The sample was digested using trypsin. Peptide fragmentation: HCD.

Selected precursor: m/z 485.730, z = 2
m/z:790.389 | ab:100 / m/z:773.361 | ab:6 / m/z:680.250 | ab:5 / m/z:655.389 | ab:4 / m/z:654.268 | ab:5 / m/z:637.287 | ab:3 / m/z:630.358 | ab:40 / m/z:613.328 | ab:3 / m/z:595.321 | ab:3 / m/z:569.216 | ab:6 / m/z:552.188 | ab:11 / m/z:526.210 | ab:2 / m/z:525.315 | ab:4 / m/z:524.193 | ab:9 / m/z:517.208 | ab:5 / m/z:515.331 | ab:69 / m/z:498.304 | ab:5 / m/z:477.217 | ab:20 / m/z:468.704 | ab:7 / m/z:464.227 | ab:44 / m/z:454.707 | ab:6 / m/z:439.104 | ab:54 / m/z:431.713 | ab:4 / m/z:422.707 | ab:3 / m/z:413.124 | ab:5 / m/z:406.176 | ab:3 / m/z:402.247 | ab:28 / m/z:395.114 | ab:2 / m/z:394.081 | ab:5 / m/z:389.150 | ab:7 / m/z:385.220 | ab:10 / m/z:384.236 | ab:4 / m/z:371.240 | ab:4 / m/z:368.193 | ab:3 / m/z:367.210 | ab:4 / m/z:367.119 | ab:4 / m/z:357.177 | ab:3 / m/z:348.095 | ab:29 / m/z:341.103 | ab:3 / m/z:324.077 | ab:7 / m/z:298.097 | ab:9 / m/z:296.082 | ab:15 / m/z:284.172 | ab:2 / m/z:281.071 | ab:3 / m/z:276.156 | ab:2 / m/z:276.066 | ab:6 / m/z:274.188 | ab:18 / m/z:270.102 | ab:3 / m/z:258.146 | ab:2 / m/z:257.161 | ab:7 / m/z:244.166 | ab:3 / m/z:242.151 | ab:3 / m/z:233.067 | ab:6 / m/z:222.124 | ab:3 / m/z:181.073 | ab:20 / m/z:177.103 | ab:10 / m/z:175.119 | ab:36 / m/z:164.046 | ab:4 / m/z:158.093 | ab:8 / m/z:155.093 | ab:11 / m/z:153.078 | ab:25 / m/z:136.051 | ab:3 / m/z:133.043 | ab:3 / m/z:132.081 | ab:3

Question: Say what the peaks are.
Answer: y1+ +R at 175.12; y2+ +V at 274.19; y3+ +Q at 402.25; y4+ +L at 515.33; y5+ +D at 630.36; y6+ +C(+57.02) at 790.39; b1+ +(+43.01)-H at 181.07; b2+ +C(+57.02) at 341.10; b4+ +DL at 569.22; y1-NH3+ at 158.09; y2-NH3+ at 257.16; y3-H2O+ at 384.24; y3-NH3+ at 385.22; y4-NH3+ at 498.30; y5-NH3+ at 613.33; y6-NH3+ at 773.36; b5-NH3+ at 680.25; a1+ at 153.08; prec-NH3++ at 477.22; internal LQ at 242.15; internal C(+57.02)D at 276.07; internal DLQ at 357.18; internal C(+57.02)DL at 389.15; internal C(+57.02)DLQ at 517.21; imm(C(cam)) at 133.04

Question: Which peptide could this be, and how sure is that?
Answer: (+43.01)-HC(+57.02)DLQVR (0.99)